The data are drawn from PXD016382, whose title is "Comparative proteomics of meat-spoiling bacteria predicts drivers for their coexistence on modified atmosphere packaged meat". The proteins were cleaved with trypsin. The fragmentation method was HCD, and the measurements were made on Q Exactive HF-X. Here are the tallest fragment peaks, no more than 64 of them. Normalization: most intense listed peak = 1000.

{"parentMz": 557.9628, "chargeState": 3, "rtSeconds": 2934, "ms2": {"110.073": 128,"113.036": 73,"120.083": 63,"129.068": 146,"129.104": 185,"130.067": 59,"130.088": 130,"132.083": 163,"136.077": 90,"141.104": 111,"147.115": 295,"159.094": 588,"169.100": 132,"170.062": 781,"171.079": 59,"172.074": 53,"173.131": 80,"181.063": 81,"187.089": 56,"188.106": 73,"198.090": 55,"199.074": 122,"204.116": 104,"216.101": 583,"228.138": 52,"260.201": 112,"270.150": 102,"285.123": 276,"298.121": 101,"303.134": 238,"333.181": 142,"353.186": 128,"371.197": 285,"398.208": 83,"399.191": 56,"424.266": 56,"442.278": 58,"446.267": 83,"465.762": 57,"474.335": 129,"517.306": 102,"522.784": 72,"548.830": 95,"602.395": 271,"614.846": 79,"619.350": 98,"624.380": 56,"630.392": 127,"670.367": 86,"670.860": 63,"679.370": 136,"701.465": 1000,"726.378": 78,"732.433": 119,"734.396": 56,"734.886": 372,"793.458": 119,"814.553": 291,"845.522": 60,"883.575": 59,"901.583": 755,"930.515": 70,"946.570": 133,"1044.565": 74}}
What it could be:
* WQEAINHYLALGEK | high
PTMs: none | Residues whose order the peaks leave open: W1-Q2, A4-I5, G12-E13
Identified fragments:
110.07	immonium H
129.10	y1-H2O
130.09	y1-NH3
136.08	immonium Y
147.12	y1
159.09	immonium W
298.12	b2-NH3
333.18	y3
371.20	internal ALGE
446.27	y4
465.76	y8++
517.31	y5
522.78	y9++
614.85	y11++
630.39	y6
670.37	y12-H2O++
670.86	y12-NH3++
679.37	y12++
734.40	y13-H2O++
734.89	y13-NH3++
793.46	y7
930.52	y8
1044.57	y9
Likely interfering peptide: TNSIVQTIIK [z=2] - b2 216.10, y2 260.20, b3 303.13, y4 474.34, y5 602.40, y6 701.47, y7 814.55, y8 901.58